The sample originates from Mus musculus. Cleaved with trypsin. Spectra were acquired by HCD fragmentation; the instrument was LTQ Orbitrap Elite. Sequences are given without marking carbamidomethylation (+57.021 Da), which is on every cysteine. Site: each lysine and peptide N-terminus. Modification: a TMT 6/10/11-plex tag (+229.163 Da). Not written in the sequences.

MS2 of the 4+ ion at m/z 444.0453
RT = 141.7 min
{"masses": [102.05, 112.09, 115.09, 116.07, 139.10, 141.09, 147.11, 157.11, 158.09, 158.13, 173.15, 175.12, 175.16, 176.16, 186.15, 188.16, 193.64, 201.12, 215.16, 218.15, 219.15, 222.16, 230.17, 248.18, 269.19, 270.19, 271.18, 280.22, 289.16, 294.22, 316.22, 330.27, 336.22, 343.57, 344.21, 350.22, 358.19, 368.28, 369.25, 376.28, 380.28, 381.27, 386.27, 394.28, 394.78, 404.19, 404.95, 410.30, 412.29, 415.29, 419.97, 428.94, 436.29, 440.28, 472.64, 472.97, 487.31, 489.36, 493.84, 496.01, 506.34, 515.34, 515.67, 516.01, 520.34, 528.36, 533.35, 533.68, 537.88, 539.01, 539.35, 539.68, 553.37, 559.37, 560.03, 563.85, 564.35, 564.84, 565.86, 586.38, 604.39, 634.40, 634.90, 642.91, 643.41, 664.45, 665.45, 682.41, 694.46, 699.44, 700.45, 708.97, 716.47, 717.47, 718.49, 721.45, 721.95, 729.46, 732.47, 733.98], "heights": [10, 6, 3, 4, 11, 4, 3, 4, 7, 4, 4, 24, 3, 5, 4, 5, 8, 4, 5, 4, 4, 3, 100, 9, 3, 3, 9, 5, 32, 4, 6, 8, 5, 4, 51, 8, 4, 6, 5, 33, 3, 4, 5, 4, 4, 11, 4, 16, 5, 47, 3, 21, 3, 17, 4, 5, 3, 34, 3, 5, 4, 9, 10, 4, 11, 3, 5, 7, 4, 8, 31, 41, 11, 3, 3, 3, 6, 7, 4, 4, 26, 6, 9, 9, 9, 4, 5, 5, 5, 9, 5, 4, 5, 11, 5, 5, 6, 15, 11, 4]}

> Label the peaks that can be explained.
{"376.28": "y1", "489.36": "y2", "604.39": "y3", "717.47": "y4", "694.46": "y8^2+", "193.64": "b1^2+", "699.44": "b4", "350.22": "b4^2+", "642.91": "b7^2+", "428.94": "b7^3+", "586.38": "y3-H2O", "700.45": "y4-NH3", "440.28": "b2-NH3", "553.37": "b3-NH3", "682.41": "b4-NH3", "520.34": "b5-NH3^2+", "634.40": "b7-NH3^2+", "102.05": "immonium E", "112.09": "immonium R-NH3", "230.17": "cleaved tag", "634.90": "b7-NH3^2+ iso1", "643.41": "b7^2+ iso1"}

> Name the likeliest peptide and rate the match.
RALEKIDLK (firm, 99%)